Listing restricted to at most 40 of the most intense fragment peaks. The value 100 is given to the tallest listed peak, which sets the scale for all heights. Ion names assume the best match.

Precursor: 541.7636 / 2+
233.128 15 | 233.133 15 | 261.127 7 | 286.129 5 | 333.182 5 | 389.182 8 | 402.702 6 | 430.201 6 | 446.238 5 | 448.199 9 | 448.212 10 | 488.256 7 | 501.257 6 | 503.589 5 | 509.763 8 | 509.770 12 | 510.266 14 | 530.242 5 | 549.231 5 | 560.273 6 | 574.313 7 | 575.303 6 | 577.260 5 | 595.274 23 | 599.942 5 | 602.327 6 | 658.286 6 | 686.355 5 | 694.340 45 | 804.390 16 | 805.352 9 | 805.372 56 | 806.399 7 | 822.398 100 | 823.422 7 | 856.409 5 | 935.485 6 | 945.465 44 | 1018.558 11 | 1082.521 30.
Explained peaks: 233.13 is a2, 261.13 is b2, 333.18 is y3, 389.18 is b3, 402.70 is y7-H2O 2+, 430.20 is y4-H2O, 448.20 is y4, 488.26 is b4, 509.76 is p-CH4SO 2+, 577.26 is y5-H2O, 595.27 is y5, 686.36 is b6-CH4SO, 694.34 is y6, 804.39 is y7-H2O, 805.37 is y7-NH3, 822.40 is y7, 935.49 is y8, 1082.52 is p
Possible identities:
1. M[Oxidation]IQVFDGEK	high, 99%
Calculated monoisotopic mass: 1081.5114 Da | Matched intensity: 64% | Cleavages seen: 6 of 8 | Measured neutral mass: 1081.513 Da

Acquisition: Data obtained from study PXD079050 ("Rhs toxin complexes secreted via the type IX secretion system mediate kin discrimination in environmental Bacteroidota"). The sample analysed here came from Chryseobacterium nematophagum. Sample details: material: culture supernatant (secreted proteins); time: overnight culture; extract: TCA precipitation. The proteins were cleaved with trypsin. Instrument = timsTOF HT.